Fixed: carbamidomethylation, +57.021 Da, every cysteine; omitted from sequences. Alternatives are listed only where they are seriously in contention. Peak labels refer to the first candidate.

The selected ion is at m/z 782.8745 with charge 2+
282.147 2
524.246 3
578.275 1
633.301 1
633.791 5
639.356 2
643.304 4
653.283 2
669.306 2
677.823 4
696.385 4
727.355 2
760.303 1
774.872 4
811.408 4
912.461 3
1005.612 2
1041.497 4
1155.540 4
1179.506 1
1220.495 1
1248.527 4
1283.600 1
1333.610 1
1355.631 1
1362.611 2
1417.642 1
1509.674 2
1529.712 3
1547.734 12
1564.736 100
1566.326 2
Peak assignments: 639.356 y6; 696.385 y7; 811.408 y8; 912.461 y9; 1041.497 y10; 1155.540 y11; 578.275 y11^2; 1283.600 y12; 677.823 y13^2; 727.355 y14^2; 282.147 b3; 524.246 b5; 653.283 b6; 1248.527 b12; 633.301 y12-H2O^2; 633.791 y12-NH3^2; 669.306 y13-NH3^2; 1564.736 prec
Proposed peptide: (pyro)-QVAQNETDGHNALGK
Assignment confidence: 0.99
Share of listed intensity explained: 80%; Cleavages seen: 10 of 14; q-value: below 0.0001; Measured neutral mass: 1563.734 Da

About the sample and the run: Source species: Flavobacterium johnsoniae. The sample was digested using trypsin. The mass spectrometer was timsTOF Pro.